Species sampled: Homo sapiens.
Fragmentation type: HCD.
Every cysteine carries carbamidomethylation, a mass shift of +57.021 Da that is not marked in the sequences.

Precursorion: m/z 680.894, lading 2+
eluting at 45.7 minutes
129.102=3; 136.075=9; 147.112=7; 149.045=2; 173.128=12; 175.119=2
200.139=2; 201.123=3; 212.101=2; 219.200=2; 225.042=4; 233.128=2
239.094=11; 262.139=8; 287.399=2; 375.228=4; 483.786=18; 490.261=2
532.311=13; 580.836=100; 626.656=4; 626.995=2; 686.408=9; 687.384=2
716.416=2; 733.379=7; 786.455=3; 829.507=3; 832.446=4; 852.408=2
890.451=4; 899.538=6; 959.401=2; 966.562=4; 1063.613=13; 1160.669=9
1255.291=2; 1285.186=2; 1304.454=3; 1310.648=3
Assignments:
580.836	y10 2+
483.786	y8 2+
532.311	y9 2+
1063.613	y9
173.128	a2
1160.669	y10
262.139	y2
147.112	y1
375.228	y3
966.562	y8
129.102	y1-H2O
829.507	y7
201.123	b2
716.416	y6
687.384	PPHILE internal
Suggested sequence: SLPPHILEVIDK
Chance of being right: 99%
PTMs: none
Theoretical neutral mass: 1359.7762 Da
Explained intensity: 68%